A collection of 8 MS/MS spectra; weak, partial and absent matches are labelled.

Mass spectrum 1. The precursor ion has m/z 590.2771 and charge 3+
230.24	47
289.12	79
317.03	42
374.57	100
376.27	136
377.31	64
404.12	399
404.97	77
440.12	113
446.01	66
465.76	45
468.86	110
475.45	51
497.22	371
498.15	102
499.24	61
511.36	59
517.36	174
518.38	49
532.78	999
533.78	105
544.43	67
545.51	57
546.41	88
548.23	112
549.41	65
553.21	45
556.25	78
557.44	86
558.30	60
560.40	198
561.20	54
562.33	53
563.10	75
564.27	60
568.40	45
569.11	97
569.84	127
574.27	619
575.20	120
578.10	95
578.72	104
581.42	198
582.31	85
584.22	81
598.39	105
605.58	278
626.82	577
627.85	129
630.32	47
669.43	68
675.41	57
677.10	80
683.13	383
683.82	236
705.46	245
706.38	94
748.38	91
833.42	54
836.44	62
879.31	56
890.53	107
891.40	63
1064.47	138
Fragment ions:
y3: 404.12
y4: 517.36
y5: 574.27
y6: 705.46
y8: 833.42
y9: 890.53
y9^2: 446.01
y10^2: 511.36
b3: 546.41
b5: 748.38
b6: 879.31
b7^2: 468.86
b8^2: 497.22
b9: 1064.47
b9^2: 532.78
b10^2: 598.39
b11^2: 626.82
b12^2: 683.13
y5-H2O: 556.25
y3+i: 404.97
y5+i: 575.20
y6+i: 706.38
y9+i: 891.40
Top candidate: (tmt)-MGQMAMGGAMGINN(deam)R
ID confidence: uncertain, 50%
Competing matches: (tmt)-MGQMAMGGAMGIN(deam)NR (uncertain, 45%)
The peaks do not settle the modification site.
From protein: Non-POU domain-containing octamer-binding protein (NONO, Q15233)

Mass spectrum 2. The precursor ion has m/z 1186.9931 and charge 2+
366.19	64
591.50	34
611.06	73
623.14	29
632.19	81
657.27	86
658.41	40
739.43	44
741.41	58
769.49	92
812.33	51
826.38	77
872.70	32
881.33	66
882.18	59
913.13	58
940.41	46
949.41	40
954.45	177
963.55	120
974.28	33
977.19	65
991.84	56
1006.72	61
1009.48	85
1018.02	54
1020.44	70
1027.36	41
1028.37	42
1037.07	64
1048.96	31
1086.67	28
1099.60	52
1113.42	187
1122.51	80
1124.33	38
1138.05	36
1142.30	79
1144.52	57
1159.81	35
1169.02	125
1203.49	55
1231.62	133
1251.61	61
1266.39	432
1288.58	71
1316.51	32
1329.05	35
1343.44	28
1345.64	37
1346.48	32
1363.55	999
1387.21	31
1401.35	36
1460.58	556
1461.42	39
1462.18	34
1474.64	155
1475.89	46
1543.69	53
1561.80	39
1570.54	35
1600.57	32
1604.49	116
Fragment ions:
y6: 611.06
y9: 812.33
y11: 1028.37
y13: 1142.30
y19: 1604.49
b6: 632.19
b7: 769.49
b8: 826.38
b10: 940.41
b11: 1027.36
b13: 1231.62
b14: 1288.58
b15: 1345.64
b16: 1474.64
b17: 1561.80
b21^2: 963.55
b25^2: 1113.42
y10-H2O: 881.33
y13-H2O: 1124.33
b11-H2O: 1009.48
b17-H2O: 1543.69
b18-H2O: 1600.57
b21-H2O^2: 954.45
a7: 741.41
Top candidate: (tmt)-GGSGGSHGGGSGFGGESGGSYGGGEE
ID confidence: secure, 99%
Error: -1.0 ppm
Matched intensity: 34%
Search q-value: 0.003
From protein: Keratin, type I cytoskeletal 9 (KRT9, P35527)
Peptide ends: one end was not made by the enzyme
Order not shown by the fragments: G1-S6, G12-F13, G18-S20, G22-E25

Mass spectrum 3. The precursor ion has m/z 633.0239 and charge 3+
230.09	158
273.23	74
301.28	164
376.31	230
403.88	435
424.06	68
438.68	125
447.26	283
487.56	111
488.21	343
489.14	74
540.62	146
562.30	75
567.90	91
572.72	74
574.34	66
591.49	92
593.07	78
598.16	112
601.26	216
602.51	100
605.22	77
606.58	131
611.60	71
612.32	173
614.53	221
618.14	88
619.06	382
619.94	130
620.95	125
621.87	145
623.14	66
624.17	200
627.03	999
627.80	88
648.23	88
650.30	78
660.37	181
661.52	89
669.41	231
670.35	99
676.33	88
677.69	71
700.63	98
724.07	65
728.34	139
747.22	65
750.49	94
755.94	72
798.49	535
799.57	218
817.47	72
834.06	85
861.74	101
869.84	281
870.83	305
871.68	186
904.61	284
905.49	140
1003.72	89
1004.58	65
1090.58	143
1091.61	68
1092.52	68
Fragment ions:
y4: 488.21
y5: 601.26
y5^2: 301.28
y7: 817.47
y8: 904.61
y9: 1003.72
y10: 1090.58
y11^2: 614.53
b4: 669.41
b5^2: 403.88
b6^2: 447.26
b8^2: 540.62
b10^2: 648.23
b14^2: 861.74
precursor-H2O^3: 627.03
y4+i: 489.14
b4+i: 670.35
y8+i: 905.49
y9+i: 1004.58
y10+i: 1091.61
Top candidate: (tmt)-WGPVHSVSTDISLLR selected as M+1
ID confidence: secure, 99%
Matched intensity: 42%
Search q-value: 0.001
From protein: Selenocysteine insertion sequence-binding protein 2 (SECISBP2, Q96T21)
Order not shown by the fragments: W1-V4, T9-D10, S12-L14

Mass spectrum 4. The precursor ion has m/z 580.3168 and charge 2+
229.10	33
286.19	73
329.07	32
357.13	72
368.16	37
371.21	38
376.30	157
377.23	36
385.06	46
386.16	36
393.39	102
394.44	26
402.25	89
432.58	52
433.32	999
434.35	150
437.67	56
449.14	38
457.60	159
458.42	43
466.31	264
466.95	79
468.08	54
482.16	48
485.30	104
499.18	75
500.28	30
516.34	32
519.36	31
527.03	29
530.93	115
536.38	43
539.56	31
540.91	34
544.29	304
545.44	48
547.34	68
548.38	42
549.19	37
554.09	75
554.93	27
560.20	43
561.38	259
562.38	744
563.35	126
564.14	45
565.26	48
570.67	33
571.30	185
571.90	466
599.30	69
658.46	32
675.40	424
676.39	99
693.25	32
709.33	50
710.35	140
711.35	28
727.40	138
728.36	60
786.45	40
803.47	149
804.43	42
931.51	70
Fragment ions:
y1: 376.30
y2: 433.32
y3: 561.38
y4: 675.40
y5: 803.47
y5^2: 402.25
y7: 931.51
y7^2: 466.31
y8^2: 530.93
b2: 229.10
b3: 286.19
b4: 357.13
b5: 485.30
b6: 599.30
b7: 727.40
y4-NH3: 658.46
y5-NH3: 786.45
b7-H2O: 709.33
b7-NH3: 710.35
y1+i: 377.23
y2+i: 434.35
y4+i: 676.39
b7-NH3+i: 711.35
b7+i: 728.36
y5+i: 804.43
Top candidate: VEGAQNQGK(tmt)
ID confidence: secure, 99%
Error: -0.5 ppm
Matched intensity: 51%
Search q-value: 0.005
From protein: Ribosome-binding protein 1 (RRBP1, Q9P2E9)
Order not shown by the fragments: none

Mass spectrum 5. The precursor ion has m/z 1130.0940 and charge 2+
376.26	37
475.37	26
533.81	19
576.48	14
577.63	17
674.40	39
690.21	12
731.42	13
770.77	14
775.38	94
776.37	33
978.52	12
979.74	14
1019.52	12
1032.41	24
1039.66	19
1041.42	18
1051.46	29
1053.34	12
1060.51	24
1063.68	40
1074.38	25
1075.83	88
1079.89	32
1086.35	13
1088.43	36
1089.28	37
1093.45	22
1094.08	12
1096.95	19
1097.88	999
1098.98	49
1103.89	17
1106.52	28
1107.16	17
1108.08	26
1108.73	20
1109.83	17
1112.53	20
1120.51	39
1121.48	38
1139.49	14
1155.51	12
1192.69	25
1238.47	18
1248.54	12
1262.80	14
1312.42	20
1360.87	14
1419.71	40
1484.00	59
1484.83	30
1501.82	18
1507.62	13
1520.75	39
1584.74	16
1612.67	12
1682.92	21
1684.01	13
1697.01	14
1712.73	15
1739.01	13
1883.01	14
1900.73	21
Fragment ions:
y1: 376.26
y2: 475.37
b5: 674.40
b6: 775.38
b14: 1682.92
b14+i: 1684.01
Top candidate: (tmt)-AASSQTPTM(ox)C(cam)TTTVTVK(tmt) selected as M+1
ID confidence: probable, 90%
Matched intensity: 9%
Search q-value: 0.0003
From protein: Desmocollin-1 (DSC1, Q08554)
Order not shown by the fragments: A1-Q5, P7-V14

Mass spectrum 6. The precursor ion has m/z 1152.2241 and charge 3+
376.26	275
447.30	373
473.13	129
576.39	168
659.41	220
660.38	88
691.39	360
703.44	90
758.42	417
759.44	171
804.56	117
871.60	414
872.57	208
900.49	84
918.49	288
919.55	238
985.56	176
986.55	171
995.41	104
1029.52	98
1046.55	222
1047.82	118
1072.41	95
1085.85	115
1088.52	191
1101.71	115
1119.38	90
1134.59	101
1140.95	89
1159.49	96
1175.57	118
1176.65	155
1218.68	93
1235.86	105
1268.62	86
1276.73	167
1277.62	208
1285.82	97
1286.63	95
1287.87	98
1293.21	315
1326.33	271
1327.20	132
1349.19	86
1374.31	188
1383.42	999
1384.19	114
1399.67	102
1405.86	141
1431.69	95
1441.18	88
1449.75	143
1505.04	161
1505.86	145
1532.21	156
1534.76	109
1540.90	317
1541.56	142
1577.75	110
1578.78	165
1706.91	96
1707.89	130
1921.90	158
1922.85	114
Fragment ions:
y1: 376.26
y2: 447.30
y3: 576.39
y4: 691.39
y5: 804.56
y6: 918.49
y7: 1046.55
y8: 1175.57
y9: 1276.73
y10^2: 703.44
y11: 1534.76
y16^2: 1085.85
y19^2: 1235.86
y21^2: 1349.19
b4: 659.41
b5: 758.42
b6: 871.60
b7: 985.56
b12: 1577.75
b13: 1706.91
b21^2: 1326.33
b24^2: 1505.04
y6-H2O: 900.49
y7-NH3: 1029.52
b10-NH3: 1268.62
b4+i: 660.38
b5+i: 759.44
b6+i: 872.57
Top candidate: (tmt)-TAAWVLNN(deam)GQYEEDVEETEQNLDEAK(tmt)
ID confidence: favoured, 75%
Competing matches: (tmt)-TAAWVLN(deam)NGQYEEDVEETEQNLDEAK(tmt) (outside chance, 10%)
The peaks do not settle the modification site.
From protein: Ras GTPase-activating protein nGAP (RASAL2, Q9UJF2)

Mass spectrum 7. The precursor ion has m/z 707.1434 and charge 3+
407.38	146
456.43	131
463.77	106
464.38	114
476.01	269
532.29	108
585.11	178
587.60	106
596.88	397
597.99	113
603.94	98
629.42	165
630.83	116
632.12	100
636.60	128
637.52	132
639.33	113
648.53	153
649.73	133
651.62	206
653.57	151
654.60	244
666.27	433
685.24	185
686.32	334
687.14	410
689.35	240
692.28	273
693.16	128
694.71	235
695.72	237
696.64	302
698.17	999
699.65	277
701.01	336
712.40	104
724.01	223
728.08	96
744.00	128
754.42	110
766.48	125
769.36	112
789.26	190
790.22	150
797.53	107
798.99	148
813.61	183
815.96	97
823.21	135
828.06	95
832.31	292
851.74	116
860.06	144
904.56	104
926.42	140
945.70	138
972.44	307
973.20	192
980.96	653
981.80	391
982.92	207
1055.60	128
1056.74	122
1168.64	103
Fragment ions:
y4: 456.43
y7: 1055.60
y8^2: 585.11
y11^2: 766.48
b4^2: 476.01
b6^2: 596.88
b8^2: 832.31
b11^2: 972.44
b3^2 or y5^2: 407.38
b1 or b9^3: 587.60
y9^2 or b7^2: 653.57
y5 or b3: 813.61
precursor-H2O^3: 701.01
Top candidate: (tmt)-K(tmt)LIHLEIK(tmt)PAIR selected as M+1
ID confidence: secure, 99%
Matched intensity: 21%
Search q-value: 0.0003
Order not shown by the fragments: L2-H4, I7-K8, P9-I11

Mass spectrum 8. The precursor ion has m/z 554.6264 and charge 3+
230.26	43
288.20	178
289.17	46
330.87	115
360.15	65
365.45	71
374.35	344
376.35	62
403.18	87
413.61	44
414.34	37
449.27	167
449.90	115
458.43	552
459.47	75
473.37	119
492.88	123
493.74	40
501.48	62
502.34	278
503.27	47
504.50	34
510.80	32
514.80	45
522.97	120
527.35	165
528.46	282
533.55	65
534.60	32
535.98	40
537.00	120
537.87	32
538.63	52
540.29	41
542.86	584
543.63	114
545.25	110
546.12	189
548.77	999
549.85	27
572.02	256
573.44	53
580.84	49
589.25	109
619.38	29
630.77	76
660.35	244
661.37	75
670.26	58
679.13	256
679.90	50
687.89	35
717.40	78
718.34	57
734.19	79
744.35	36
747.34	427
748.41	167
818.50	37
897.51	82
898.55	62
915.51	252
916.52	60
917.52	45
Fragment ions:
y2: 288.20
y3: 403.18
y4: 502.34
y7: 717.40
y8: 818.50
y9: 915.51
y9^2: 458.43
b5: 589.25
b7: 747.34
b9^2: 473.37
b11^2: 545.25
b12^2: 580.84
b14^2: 687.89
b15^2: 744.35
y9-H2O: 897.51
y9-H2O^2: 449.27
y11-H2O^2: 528.46
b12-H2O^2: 572.02
y6^2 or b6^2: 330.87
b2 or b7^2: 374.35
b10-H2O^2 or y10-H2O^2: 492.88
y6 or b6: 660.35
precursor-H2O^3: 548.77
y4+i: 503.27
b7+i: 748.41
y9+i: 916.52
Top candidate: (tmt)-SGSGAASPTGSAVDIR
ID confidence: secure, 99%
Error: -0.6 ppm
Matched intensity: 62%
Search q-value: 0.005
From protein: Neuroblast differentiation-associated protein AHNAK (AHNAK, Q09666)
Peptide ends: one end was not made by the enzyme
Order not shown by the fragments: S1-A5, A6-S7, G10-S11

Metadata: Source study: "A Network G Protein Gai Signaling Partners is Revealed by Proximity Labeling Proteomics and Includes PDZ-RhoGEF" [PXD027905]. The analysed material came from Homo sapiens. Proteins were digested with trypsin. Fragment spectra were generated by CID and measured on Orbitrap Fusion. Low-resolution MS/MS; allow 0.5 m/z on fragment masses.